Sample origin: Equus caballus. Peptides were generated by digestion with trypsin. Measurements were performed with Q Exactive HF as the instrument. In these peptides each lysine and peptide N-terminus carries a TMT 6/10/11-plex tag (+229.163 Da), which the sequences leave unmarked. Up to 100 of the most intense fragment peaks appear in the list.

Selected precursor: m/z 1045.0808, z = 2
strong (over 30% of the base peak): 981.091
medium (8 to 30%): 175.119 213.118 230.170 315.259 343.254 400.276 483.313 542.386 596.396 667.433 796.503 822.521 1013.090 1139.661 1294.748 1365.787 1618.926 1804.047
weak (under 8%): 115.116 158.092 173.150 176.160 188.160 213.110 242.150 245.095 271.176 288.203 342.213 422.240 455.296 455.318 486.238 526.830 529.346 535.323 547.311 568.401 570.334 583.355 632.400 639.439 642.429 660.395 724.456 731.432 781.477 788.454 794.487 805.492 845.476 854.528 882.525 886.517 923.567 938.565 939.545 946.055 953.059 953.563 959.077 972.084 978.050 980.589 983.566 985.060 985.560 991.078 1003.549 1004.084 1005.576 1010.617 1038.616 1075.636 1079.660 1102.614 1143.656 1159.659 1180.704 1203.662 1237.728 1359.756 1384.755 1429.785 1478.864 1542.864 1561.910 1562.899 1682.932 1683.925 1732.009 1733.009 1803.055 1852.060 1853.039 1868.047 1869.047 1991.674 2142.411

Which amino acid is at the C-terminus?
It is arginine (R).

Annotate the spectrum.
whole tag = 230.17, precursor-CH4SO²⁺ = 1013.09, b1 = 343.25, b3-CH4SO = 483.31, y1 = 175.12, a1 = 315.26, y14-CH4SO = 1365.79, b4-CH4SO = 596.40, y13-CH4SO = 1294.75, b11-CH4SO = 1139.66, y7-CH4SO = 822.52, b2 = 400.28, b5-CH4SO = 667.43, b3 = 547.31, y10-CH4SO = 1079.66, b10-CH4SO = 1038.62, y15-CH4SO = 1478.86, b9-CH4SO = 939.55, y8-CH4SO = 923.57, b4 = 660.40, a4 = 632.40, b10 = 1102.61, b11 = 1203.66, y5 = 642.43, y12-CH4SO = 1237.73, b8-CH4SO = 882.53, b5 = 731.43, y10 = 1143.66, y7 = 886.52, y14 = 1429.79, b7-CH4SO = 781.48, y4 = 529.35, b6 = 788.45, y17-CH4SO isotope = 1683.93, b6-CH4SO = 724.46, y11-CH4SO = 1180.70, y2 = 288.20, y17-CH4SO = 1682.93, y1-NH3 = 158.09, y15 = 1542.86, y2-NH3 = 271.18, b7 = 845.48, b9 = 1003.55

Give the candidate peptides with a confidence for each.
LGM[Oxidation]IAGGTGVTPM[Oxidation]LQLLR
Confidence in the match: secure

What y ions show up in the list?
y1, y2, y4, y5, y7, y10, y14 and y15.

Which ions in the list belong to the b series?
b1, b2, b3, b4, b5, b6, b7, b9, b10 and b11.

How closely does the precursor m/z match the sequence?
Calc. m/z 1045.0892, error -8.0 ppm.

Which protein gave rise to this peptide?
cytochrome-b5 reductase (CYB5R1, A0A9L0RD91), residues 285 to 302.